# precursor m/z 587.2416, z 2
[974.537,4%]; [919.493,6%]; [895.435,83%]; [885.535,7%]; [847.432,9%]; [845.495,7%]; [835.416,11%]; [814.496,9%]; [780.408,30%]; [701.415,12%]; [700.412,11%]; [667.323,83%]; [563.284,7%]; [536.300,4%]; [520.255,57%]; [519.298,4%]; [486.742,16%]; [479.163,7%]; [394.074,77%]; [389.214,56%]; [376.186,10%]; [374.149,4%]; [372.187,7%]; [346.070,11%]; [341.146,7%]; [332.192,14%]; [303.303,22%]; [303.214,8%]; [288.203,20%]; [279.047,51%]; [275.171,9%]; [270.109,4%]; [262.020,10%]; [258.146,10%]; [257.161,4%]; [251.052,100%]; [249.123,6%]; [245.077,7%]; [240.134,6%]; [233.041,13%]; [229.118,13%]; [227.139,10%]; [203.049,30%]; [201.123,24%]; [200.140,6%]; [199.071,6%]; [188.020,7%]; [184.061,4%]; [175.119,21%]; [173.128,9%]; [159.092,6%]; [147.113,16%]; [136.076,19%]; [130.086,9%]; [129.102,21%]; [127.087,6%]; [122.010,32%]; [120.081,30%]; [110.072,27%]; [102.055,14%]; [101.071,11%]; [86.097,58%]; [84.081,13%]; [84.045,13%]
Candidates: {"C(mmts)EDLFMGGQK": "99%"}
Modified residues: methylthio (MMTS) blocking on C1
Elemental formula: C48H76N12O16S3
Explained intensity: 70%
Bond coverage: 8 of 9
Protein match: Inactive tyrosine-protein kinase PRAG1 (Prag1, Q571I4)
Position in protein: 948-957
Marked peaks:
147.113: y1
275.171: y2
332.192: y3
389.214: y4
520.255: y5
667.323: y6
780.408: y7
895.435: y8
279.047: b2
394.074: b3
129.102: y1-H2O
130.086: y1-NH3
257.161: y2-H2O
258.146: y2-NH3
372.187: y4-NH3
122.010: a1
251.052: a2
201.123: int(DL-CO)
229.118: int(DL)
245.077: int(ED)
374.149: int(MGGQ)
376.186: int(DLF)
84.045: imm. E-H2O
84.081: imm. K-NH3
86.097: imm. L/I
101.071: imm. Q
102.055: imm. E
120.081: imm. F

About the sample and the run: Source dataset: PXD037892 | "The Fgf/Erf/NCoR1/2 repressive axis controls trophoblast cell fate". Material from Mus musculus was analysed. Conditions of this sample: strain: TSGFP trophoblast stem cell line; material: trophoblast stem cells; genotype: Tbl1x-3xFlag overexpression; treatment: PD0325901; dose: 3 µM; extract: anti-FLAG co-immunoprecipitation of nuclear extract, on-bead digest; method: Q Exactive HF. For digestion, trypsin was used. The method of fragmentation was HCD.